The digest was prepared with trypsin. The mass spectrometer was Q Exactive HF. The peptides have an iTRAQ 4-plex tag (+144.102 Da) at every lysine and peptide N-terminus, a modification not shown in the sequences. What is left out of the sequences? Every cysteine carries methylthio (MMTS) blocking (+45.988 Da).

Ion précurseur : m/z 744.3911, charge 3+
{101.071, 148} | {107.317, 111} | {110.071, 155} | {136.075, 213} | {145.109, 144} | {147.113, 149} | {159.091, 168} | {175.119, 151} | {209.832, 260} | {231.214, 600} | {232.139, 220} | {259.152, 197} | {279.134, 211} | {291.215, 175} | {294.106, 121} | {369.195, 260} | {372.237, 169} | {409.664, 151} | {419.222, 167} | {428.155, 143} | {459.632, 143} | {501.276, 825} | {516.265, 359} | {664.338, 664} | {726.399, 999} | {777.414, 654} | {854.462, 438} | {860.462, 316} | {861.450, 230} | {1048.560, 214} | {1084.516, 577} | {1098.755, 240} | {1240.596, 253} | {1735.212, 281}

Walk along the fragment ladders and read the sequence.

The precursor has m/z 744.3911 and charge 3+, which gives a neutral mass of 2230.151 Da.

y series read C-terminus first; origin at water plus a proton (19.018):
y1 175.119: +156.101 = R
y2 232.139: +57.020 = G
y3 369.195: +137.056 = H
y4 516.265: +147.070 = F
y6 726.399: +210.134 = a gap that may be L/I + P (this step gives no order)
y7 854.462: +128.063 = Q
y9 1084.516: +230.054 = possibly D + D
y11 1240.596: +156.080 = a gap that may be G + V (this step gives no order)
Last y -> MH+ (whole peptide): 990.56 = an unassigned stretch

In the b series, reading runs from the N-terminus and begins at a proton (1.007):
b1 259.152: +258.145 = N with the terminal +144.10
b2 372.237: +113.085 = L/I
b3 501.276: +129.039 = E
b4 664.338: +163.062 = Y
b5 777.414: +113.076 = L/I
b? 1048.560: +271.146 = a gap that may be D + R (this step gives no order)

Joining the ladders at b 777.414 and y 1240.596: 214.16 = an unassigned stretch
Joining the ladders at b 1048.560 and y 1240.596: 56.99 = G
Joining the ladders at b 1048.560 and y 1084.516: 99.09 = V

Combined: NLEYL[gap 214.16]GV[gap 230.054]Q[gap 210.134]FHGR. These steps give only the mass of each gap. Leu and Ile weigh the same, so both are written L.

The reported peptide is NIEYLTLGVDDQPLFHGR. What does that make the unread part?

214.16 = TL (calculated 214.132)
230.054 = DD (calculated 230.054)
210.134 = PL (calculated 210.137)
Total: 2230.150 Da calculated, 2230.151 Da from the precursor.

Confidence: very high
Annotated peaks: 101.071 = imm. Q, 110.071 = imm. H, 136.075 = imm. Y, 145.109 = whole tag, 175.119 = y1, 232.139 = y2, 259.152 = b1, 369.195 = y3, 372.237 = b2, 419.222 = y7-NH3^2, 501.276 = b3, 516.265 = y4, 664.338 = b4, 726.399 = y6, 777.414 = b5, 854.462 = y7, 860.462 = b6-H2O, 861.450 = b6-NH3, 1048.560 = b8, 1084.516 = y9, 1240.596 = y11